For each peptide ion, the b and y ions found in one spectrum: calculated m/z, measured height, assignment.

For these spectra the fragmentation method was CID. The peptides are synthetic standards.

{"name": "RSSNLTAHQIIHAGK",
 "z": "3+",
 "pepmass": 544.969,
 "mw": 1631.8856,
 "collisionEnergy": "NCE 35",
 "moz": [204.134,223.111,244.140,263.161,275.171,319.703,330.177,331.172,365.696,383.732,412.230,434.225,445.215,452.262,487.780,498.254,525.314,554.797,558.299,594.846,611.339,638.398,651.867,659.347,679.868,695.383,715.387,730.384,738.900,743.897,766.457,867.443,903.516,974.553,995.502,1108.586,1221.670],
 "height": [12,1,1,2,18,1,3,1,6,5,18,39,9,64,15,100,34,39,7,4,56,55,1,21,77,7,50,65,5,57,39,15,19,6,1,2,9],
 "ann": ["y2","b4^2","b2","y5^2","y3","y6^2","b6^2","b3","b7^2","y7^2","y4","b8^2","b4","y8^2","y9^2","b9^2","y5","b10^2","b5","y11^2","b11^2","y6","y12^2","b6","b12^2","y13^2","b13^2","b7","y14^2","b14^2","y7","b8","y8","y9","b9","b10","b11"]}

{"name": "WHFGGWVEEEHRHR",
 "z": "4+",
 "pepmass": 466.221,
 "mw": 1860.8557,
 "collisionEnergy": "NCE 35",
 "moz": [175.119,202.451,234.643,236.111,245.465,264.621,288.479,293.132,303.173,312.178,324.146,331.493,364.516,367.694,386.172,426.543,432.215,435.706,445.550,471.214,496.736,500.227,517.569,528.235,546.271,563.255,585.257,605.338,629.270,639.310,667.821,696.332,734.380,771.336,775.850,863.423,870.405,992.466,999.447,1128.490,1257.532],
 "height": [2,1,1,1,1,1,1,1,7,1,9,3,37,4,22,4,20,18,1,1,100,2,1,5,78,5,8,1,1,2,2,1,1,28,1,1,3,1,1,1,1],
 "ann": ["y1","y4^3","y3^2","b3^2","y5^3","b4^2","y6^3","b5^2","y4^2","y2","b2","y7^3","y8^3","y5^2","b6^2","y9^3","y6^2","b7^2","y10^3","b3","y7^2","b8^2","b12^3","b4","y8^2","b13^3","b5","y4","b10^2","y9^2","y10^2","y11^2","y5","b6","b12^2","y6","b7","y7","b8","b9","b10"]}

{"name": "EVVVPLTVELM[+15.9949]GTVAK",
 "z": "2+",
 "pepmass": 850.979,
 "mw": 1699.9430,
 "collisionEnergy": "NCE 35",
 "moz": [317.218,328.187,418.266,427.255,475.287,482.263,524.308,622.323,637.855,687.389,735.407,736.923,738.440,786.457,837.508,864.450,963.518,966.551,1064.566,1079.635,1177.650,1226.670,1274.702,1283.692,1373.771,1384.739,1472.839,1483.808,1554.845],
 "height": [1,8,1,11,3,1,1,3,26,11,4,2,3,1,3,8,7,2,6,2,2,3,100,1,7,2,2,1,1],
 "ann": ["y3","b3","y4","b4","y5","y9^2","b5","y6","y12^2","y13^2","y7","y14^2","b7","y15^2","b8","y8","y9","b9","y10","b10","y11","b11","y12","b12","y13","b13","y14","b14","b15"]}